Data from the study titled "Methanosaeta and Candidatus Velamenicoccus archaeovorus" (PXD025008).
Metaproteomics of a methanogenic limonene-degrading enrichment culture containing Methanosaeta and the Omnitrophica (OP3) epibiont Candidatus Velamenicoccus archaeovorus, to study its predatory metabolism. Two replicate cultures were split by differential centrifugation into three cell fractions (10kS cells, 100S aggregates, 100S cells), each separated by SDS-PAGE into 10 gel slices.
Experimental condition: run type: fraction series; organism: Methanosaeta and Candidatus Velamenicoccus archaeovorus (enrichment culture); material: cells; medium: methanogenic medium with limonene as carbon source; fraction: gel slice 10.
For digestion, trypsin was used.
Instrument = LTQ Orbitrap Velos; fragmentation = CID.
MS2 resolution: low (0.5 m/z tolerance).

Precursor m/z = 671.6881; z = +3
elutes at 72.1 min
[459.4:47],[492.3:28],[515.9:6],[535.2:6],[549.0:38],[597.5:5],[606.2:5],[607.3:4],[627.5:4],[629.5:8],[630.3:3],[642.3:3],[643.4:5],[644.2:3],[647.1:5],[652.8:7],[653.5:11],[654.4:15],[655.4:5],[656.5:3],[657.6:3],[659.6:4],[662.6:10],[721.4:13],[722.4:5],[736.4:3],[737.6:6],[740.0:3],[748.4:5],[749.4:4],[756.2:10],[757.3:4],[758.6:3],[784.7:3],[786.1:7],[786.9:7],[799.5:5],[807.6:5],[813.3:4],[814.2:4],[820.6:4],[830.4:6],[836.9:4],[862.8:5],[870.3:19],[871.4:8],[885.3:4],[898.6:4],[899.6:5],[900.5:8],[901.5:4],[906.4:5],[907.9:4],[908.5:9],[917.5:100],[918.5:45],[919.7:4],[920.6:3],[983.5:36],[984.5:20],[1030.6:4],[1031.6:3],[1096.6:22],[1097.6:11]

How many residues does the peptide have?
A total of 17 residues.

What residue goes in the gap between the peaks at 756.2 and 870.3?
The distance between the peaks is 114.1, which fits the residue mass of asparagine (N), 114.0.

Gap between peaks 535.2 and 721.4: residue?
The match is tryptophan (W): gap 186.2, residue mass 186.1.

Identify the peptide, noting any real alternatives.
VVEEDAINILPVWM[Oxidation]VNR
Conf.: secure, 99%
Lower-ranked matches: none in contention

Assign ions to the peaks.
459.4 is y7++; 492.3 is b9++; 535.2 is y4+; 549.0 is b10++; 629.5 is y10++; 643.4 is b6+; 721.4 is y5+; 722.4 is y5+ isotope; 756.2 is b7+; 757.3 is b7+ isotope; 870.3 is b8+; 871.4 is b8+ isotope; 900.5 is y7-NH3+; 901.5 is y7-NH3+ isotope; 917.5 is y7+; 918.5 is y7+ isotope; 983.5 is b9+; 984.5 is b9+ isotope; 1030.6 is y8+; 1096.6 is b10+; 1097.6 is b10+ isotope